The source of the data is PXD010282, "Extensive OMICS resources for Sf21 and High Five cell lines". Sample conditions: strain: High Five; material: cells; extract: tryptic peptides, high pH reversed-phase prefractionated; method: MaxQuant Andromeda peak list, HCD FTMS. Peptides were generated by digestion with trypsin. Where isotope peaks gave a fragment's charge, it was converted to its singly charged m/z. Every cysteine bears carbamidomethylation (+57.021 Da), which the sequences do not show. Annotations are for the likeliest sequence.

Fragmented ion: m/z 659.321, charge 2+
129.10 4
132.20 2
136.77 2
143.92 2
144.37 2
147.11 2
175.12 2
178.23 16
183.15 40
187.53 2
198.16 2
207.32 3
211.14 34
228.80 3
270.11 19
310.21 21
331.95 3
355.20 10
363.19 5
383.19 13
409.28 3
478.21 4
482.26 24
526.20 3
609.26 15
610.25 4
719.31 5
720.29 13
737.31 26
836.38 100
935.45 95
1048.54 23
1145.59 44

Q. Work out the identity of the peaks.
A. {"147.11": "y1", "363.19": "y3", "478.21": "y4", "609.26": "y5", "737.31": "y6", "836.38": "y7", "935.45": "y8", "1048.54": "y9", "1145.59": "y10", "270.11": "b3", "383.19": "b4", "482.26": "b5", "129.10": "y1-H2O", "720.29": "y6-NH3", "355.20": "a4", "183.15": "int PL-CO", "211.14": "int PL", "310.21": "int PLV"}

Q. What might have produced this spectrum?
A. GDPLVVQMDSEK
Match confidence: 99%